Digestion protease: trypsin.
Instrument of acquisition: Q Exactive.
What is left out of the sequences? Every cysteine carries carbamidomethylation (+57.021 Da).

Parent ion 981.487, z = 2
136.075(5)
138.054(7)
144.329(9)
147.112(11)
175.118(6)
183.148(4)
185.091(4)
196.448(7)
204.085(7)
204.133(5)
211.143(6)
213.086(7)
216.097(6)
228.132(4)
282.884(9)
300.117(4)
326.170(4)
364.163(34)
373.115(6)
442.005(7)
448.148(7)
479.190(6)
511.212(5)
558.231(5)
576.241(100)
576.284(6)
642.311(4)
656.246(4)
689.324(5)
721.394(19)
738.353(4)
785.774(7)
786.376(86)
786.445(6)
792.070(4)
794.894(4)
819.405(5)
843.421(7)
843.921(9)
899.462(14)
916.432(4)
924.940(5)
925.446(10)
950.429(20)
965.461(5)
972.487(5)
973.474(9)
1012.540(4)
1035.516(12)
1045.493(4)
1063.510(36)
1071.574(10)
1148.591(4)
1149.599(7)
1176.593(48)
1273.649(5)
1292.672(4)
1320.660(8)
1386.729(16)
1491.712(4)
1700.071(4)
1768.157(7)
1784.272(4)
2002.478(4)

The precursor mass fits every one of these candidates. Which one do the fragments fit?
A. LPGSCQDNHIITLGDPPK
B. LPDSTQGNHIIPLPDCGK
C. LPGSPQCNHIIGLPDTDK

B
The matched b and y ions number 3 for A, 20 for B and 3 for C.

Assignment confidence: firm, 99%
Peaks accounted for: y5 576.24; y7 786.38; b11 1176.59; b10 1063.51; y3 364.16; b9 950.43; b13 1386.73; y8 899.46; a10 1035.52; y1 147.11; y17++ iso1 925.45; y12 1320.66; internal PD 213.09; y10 1149.60; b2 211.14; y4 479.19; internal PDC 373.12; y5-H2O 558.23; b12 1273.65; y6 689.32; precursor-H2O++ 972.49; y2 204.13; y17++ 924.94; b10-H2O 1045.49; y17-NH3++ 916.43; internal PD-CO 185.09; b3 326.17; a11 1148.59; internal PDS 300.12; y9 1012.54; b6 642.31; a2 183.15